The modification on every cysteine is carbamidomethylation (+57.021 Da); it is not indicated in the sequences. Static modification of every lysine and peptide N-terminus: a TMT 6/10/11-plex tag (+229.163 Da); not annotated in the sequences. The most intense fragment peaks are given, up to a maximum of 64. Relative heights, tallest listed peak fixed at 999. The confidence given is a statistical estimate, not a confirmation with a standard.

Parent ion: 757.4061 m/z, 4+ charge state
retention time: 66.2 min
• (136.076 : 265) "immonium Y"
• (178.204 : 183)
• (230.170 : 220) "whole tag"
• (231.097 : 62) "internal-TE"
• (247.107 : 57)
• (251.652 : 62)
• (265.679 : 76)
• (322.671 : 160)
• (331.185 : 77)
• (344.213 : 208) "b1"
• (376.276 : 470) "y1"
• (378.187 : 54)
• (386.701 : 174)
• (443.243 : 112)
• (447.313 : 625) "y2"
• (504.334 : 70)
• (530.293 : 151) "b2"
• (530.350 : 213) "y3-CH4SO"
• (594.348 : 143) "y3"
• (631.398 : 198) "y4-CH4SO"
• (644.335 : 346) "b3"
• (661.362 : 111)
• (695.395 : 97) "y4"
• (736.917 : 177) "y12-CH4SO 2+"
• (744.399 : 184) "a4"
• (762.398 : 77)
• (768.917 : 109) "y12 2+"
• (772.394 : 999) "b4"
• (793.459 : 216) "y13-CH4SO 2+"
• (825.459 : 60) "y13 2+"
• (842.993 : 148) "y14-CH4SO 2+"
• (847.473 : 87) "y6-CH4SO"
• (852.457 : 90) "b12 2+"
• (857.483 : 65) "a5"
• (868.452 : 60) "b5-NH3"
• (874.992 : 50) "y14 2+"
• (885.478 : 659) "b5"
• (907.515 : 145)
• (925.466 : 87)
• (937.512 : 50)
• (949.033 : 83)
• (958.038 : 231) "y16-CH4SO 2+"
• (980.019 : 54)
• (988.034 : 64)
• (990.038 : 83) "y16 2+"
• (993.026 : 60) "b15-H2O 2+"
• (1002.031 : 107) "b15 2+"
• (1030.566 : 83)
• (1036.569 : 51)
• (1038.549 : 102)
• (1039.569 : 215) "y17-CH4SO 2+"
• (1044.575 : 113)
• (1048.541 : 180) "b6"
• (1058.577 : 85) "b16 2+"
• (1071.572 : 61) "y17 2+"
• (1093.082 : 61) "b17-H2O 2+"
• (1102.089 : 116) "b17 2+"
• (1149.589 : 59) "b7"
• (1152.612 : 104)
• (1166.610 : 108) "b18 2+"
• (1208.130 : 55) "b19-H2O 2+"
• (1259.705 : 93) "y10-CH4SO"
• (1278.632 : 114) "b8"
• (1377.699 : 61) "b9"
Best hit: NWNQLYTEVLGRPTTLSETM[Oxidation]AK
Conf.: very high, 99%
Modifications: oxidation on M20
Elemental formula: C128[13C]8H218N32[15N]2O41S
Monoisotopic mass: 3025.5949 Da
Cleavages seen: 18 of 21
Organism: Mus musculus

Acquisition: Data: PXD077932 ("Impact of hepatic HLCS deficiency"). The specimen is from Mus musculus. Enzyme used for proteolysis: trypsin. Setup: Orbitrap Fusion Lumos, HCD.